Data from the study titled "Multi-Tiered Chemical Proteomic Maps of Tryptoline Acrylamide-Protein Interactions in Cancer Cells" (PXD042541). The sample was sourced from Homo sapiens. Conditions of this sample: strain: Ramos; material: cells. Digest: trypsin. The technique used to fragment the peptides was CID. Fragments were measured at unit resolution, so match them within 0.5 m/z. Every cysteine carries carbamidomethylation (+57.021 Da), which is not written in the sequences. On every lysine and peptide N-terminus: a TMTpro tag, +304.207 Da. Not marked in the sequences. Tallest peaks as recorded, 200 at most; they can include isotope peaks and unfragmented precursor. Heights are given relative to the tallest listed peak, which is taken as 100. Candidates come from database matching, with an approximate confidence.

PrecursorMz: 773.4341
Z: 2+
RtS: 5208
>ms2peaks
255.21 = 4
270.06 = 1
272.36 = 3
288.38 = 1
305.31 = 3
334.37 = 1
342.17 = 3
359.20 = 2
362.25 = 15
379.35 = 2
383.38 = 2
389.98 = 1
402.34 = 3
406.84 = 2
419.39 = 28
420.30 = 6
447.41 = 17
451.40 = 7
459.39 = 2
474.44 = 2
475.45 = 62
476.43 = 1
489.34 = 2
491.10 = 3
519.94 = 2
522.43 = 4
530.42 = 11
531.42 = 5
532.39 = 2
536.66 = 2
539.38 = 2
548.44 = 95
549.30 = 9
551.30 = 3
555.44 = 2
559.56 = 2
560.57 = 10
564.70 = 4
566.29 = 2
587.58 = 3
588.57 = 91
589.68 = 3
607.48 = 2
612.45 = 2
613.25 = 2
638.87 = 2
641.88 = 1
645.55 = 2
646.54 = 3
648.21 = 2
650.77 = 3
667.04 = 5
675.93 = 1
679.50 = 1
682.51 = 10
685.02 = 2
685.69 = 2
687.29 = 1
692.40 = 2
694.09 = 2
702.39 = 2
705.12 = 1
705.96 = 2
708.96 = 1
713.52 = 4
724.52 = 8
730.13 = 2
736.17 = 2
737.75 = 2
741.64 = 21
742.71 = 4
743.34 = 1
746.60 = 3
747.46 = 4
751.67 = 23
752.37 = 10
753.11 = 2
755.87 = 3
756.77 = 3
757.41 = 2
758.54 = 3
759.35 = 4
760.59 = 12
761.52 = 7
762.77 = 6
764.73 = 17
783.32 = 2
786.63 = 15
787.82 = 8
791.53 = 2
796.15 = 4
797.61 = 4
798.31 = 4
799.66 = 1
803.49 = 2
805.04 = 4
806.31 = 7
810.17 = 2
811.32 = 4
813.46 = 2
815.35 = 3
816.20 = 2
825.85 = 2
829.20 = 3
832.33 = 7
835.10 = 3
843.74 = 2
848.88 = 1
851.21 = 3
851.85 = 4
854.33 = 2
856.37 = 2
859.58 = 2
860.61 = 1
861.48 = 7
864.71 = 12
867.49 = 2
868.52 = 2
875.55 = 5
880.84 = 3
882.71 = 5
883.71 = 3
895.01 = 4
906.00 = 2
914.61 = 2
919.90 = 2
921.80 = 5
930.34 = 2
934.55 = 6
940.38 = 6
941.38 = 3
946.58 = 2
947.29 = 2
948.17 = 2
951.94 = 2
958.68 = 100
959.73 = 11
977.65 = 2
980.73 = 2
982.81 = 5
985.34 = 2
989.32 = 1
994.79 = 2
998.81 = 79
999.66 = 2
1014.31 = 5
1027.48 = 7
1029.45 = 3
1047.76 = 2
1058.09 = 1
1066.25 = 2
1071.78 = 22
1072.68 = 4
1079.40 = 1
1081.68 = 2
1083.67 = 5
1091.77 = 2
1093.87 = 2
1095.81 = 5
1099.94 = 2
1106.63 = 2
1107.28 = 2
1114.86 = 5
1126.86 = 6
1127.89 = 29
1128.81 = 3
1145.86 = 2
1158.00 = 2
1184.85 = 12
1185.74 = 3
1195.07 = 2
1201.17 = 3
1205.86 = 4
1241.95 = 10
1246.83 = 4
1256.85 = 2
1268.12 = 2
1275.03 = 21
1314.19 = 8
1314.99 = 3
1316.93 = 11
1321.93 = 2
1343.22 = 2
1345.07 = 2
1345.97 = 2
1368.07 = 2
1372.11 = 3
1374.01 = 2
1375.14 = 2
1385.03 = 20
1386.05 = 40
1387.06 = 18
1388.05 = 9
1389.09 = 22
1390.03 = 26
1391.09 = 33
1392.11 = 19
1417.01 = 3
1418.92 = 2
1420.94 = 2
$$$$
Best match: GLLPTPDEFPR
Probability: 99%
Molecular formula: C65[13C]7H113N15[15N]2O20
Matched intensity: 48%
Backbone bonds with an ion: 7 of 10
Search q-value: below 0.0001
From protein: pre-mRNA 3' end processing protein WDR33 (WDR33, Q9C0J8)
Residues: 1162-1172
Organism: Homo sapiens
Order not fixed by the main ion series: P4-T5, P6-D7, P10-R11
Marked peaks: y8 at 958.68; y4 at 548.44; b3 at 588.57; b7 at 998.81; b2 at 475.45; b8 at 1127.89; y3 at 419.39; y9 at 1071.78; b9 at 1275.03; a2 at 447.41; p-H2O^2+ at 764.73; b5 at 786.63; y10 at 1184.85; y6 at 760.59; y8 isotope at 959.73; y4-H2O at 530.42; a3 at 560.57; y4 isotope at 549.30; b5 isotope at 787.82; y6 isotope at 761.52; y3 isotope at 420.30; y9 isotope at 1072.68; y10 isotope at 1185.74; b3 isotope at 589.68; b8 isotope at 1128.81; y2 at 272.36; y5-H2O at 645.55; b7 isotope at 999.66; b2 isotope at 476.43